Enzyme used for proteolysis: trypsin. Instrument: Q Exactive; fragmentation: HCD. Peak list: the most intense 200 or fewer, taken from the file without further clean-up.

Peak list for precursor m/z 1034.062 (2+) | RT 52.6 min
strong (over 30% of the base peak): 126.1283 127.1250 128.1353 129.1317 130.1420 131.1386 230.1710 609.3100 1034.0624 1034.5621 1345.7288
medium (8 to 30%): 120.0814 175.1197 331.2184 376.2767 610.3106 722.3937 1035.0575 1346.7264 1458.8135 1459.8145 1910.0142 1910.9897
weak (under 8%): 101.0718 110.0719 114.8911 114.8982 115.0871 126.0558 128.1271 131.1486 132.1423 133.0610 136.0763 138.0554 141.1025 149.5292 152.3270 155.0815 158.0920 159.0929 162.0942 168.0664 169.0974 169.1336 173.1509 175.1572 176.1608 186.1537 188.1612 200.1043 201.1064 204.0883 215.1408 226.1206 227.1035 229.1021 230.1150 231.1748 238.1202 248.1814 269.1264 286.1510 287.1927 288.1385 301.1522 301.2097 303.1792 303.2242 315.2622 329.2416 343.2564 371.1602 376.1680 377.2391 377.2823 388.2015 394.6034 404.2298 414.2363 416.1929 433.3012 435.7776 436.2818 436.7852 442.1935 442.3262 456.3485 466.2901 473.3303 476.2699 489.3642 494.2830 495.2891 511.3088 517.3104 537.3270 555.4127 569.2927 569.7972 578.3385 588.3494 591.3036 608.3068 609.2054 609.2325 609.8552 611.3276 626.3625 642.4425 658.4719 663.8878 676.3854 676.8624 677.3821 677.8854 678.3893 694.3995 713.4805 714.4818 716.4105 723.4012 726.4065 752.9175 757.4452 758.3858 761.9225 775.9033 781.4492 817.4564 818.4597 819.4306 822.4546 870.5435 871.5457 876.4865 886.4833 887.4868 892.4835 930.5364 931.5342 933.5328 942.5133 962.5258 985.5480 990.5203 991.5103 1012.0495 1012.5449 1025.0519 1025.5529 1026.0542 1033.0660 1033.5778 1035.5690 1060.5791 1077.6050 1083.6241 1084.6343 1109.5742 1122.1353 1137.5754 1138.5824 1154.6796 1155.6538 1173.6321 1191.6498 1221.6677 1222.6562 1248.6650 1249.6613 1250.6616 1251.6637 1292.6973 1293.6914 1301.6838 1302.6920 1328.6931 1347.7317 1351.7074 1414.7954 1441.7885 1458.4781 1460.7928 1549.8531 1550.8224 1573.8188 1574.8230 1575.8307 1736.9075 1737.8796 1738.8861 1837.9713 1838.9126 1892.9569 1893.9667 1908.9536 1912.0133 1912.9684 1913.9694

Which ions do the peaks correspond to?
175.1197 is y1 +R; 303.1792 is y2 +Q; 404.2298 is y3 +T; 517.3104 is y4 +L; 588.3494 is y5 +A; 716.4105 is y6 +Q; 817.4564 is y7 +T; 930.5364 is y8 +L; 1077.6050 is y9 +F; 1191.6498 is y10 +N; 1248.6650 is y11 +G; 1345.7288 is y12 +P; 1458.8135 is y13 +L; 1573.8188 is y14 +D; 1736.9075 is y15 +Y; 331.2184 is b1 +(+229.16)-T; 494.2830 is b2 +Y; 609.3100 is b3 +D; 722.3937 is b4 +L; 990.5203 is b7 +PGN; 1137.5754 is b8 +F; 1250.6616 is b9 +L; 1351.7074 is b10 +T; 1550.8224 is b12 +QA; 158.0920 is y1-NH3; 286.1510 is y2-NH3; 1060.5791 is y9-NH3; 1173.6321 is y10-H2O; 1328.6931 is y12-NH3; 1441.7885 is y13-NH3; 476.2699 is b2-H2O; 591.3036 is b3-H2O; 303.2242 is a1; 466.2901 is a2; 694.3995 is a4; 1025.0519 is precursor-H2O++; 1025.5529 is precursor-NH3++; 1034.0624 is precursor++; 155.0815 is int PG; 200.1043 is int QA; 215.1408 is int LT; 230.1150 is int TQ; 269.1264 is int PGN; 301.1522 is int TQA; 414.2363 is int LTQA; 416.1929 is int PGNF; 101.0718 is Q immonium; 120.0814 is F immonium; 136.0763 is Y immonium; 230.1710 is intact tag; 126.1283 is tag reporter; 127.1250 is tag reporter; 128.1271 is tag reporter; 128.1353 is tag reporter; 129.1317 is tag reporter; 130.1420 is tag reporter; 131.1386 is tag reporter; 131.1486 is tag reporter; 132.1423 is tag reporter isotope; 231.1748 is intact tag isotope; 495.2891 is b2 isotope; 610.3106 is b3 isotope; 723.4012 is b4 isotope; 818.4597 is y7 isotope; 931.5342 is y8 isotope; 1026.0542 is precursor-NH3++ isotope; 1034.5621 is precursor++ isotope; 1035.0575 is precursor++ 2nd isotope; 1138.5824 is b8 isotope; 1249.6613 is y11 isotope; 1251.6637 is b9 isotope; 1346.7264 is y12 isotope; 1347.7317 is y12 2nd isotope; 1459.8145 is y13 isotope; 1574.8230 is y14 isotope; 1575.8307 is y14 2nd isotope

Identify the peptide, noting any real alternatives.
1) (+229.16)-TYDLPGNFLTQALTQR - 99%

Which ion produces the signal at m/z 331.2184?
m/z 331.2184: b1, the first residue (T), charge 1+.

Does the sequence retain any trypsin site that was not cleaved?
No missed sites.

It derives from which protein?
E3 UFM1-protein ligase 1 (UFL1, O94874), residues 145 to 160.